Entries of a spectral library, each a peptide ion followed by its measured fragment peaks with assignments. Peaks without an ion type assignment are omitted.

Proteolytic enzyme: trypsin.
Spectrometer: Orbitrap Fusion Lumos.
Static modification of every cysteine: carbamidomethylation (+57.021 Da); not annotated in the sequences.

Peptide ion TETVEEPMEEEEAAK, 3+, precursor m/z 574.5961
(102.056,2944) "immonium E"
(201.104,4270) "y4-NH3^2"
(203.104,4614) "a2"
(231.094,5967) "b2"
(274.136,3184) "y5^2"
(289.183,4546) "y3"
(314.138,2413) "b3-H2O"
(330.165,4270) "int ETV"
(332.139,2678) "b3"
(358.136,3237) "int EPM"
(358.156,2413) "int VEE"
(413.207,4377) "b4-H2O"
(418.237,3501) "y4"
(542.224,2393) "b5-H2O"
(547.259,4634) "y5"
(560.275,2651) "b5"
(671.279,4275) "b6-H2O"
(676.312,8667) "y6"
(689.287,6543) "b6"
(746.331,3811) "y13^2"
(786.330,2917) "b7"
(787.368,2944) "y7-H2O"
(805.362,10000) "y7"
(936.378,4827) "y8"
(1033.440,5142) "y9"
Conf.: firm, 99%

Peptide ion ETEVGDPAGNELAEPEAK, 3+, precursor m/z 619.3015
(86.098,1938) "immonium L/I"
(102.059,1598) "a1"
(213.084,1215) "b2-H2O"
(218.158,1614) "y2"
(340.166,1697) "int PAGN"
(342.138,1273) "b3-H2O"
(360.150,1514) "b3"
(441.185,2122) "b4-H2O"
(444.255,10000) "y4"
(469.201,1439) "int PAGNE"
(498.218,1353) "b5-H2O"
(555.264,2015) "y5-H2O"
(573.279,2705) "y5"
(613.248,1650) "b6-H2O"
(613.295,1705) "y12^2"
(631.261,1348) "b6"
(644.331,4285) "y6"
(757.415,5430) "y7"
(799.353,1422) "b8"
(886.458,1394) "y8"
(1040.480,1266) "y10-NH3"
(1057.515,1273) "y10"
(1099.461,1339) "b11"
(1225.643,1689) "y12"
Conf.: firm, 99%

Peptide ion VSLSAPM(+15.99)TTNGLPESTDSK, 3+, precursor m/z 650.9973
(86.095,1895) "immonium L/I"
(187.106,1446) "b2"
(234.147,1457) "y2"
(314.139,876) "int PES"
(349.181,986) "y3"
(359.201,1125) "int SLSA"
(387.227,1346) "b4"
(440.269,828) "b5-H2O"
(450.210,828) "y4"
(530.213,2780) "int PESTD"
(537.264,3439) "y5"
(618.258,2114) "int PM(+15.99)TTNG"
(666.318,1096) "y6"
(738.349,1198) "y14-H2O^2"
(747.366,2805) "y14^2"
(763.347,10000) "y7"
(876.432,1293) "y8"
(933.480,1314) "y9"
(1047.479,1096) "y10"
(1057.498,1717) "b11-H2O"
(1075.528,1994) "b11"
(1148.565,1125) "y11"
(1249.624,997) "y12"
Conf.: firm, 99%